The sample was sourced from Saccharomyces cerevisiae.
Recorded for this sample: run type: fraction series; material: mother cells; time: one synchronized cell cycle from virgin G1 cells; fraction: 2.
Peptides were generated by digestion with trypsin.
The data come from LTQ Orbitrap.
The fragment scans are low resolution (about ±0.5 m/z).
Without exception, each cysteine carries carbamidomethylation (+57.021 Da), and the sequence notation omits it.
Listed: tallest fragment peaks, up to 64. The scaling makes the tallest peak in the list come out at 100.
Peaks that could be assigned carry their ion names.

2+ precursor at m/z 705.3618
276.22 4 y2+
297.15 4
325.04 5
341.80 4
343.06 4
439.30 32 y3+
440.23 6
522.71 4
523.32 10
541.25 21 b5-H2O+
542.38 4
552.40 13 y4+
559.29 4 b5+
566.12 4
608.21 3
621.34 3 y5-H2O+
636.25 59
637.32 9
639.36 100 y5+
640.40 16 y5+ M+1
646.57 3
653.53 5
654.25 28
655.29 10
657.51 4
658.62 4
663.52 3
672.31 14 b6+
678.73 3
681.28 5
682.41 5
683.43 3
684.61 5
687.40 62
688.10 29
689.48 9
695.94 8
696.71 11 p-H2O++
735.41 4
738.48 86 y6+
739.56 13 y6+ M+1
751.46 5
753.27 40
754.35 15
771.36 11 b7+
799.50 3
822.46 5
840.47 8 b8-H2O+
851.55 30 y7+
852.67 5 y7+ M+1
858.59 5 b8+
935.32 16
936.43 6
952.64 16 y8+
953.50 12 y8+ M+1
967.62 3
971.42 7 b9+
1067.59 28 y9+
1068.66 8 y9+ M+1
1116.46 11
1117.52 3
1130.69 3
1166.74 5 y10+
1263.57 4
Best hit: ENVDTIVSLYEK
Assignment confidence: very high
Modifications: none
Chemical formula: C62H100N14O23
Calculated mass: 1408.7086 Da
Backbone bonds with an ion: 9 of 11
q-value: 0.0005
Measured neutral mass: 1408.709 Da
Order taken from the database: E1-N2, E11-K12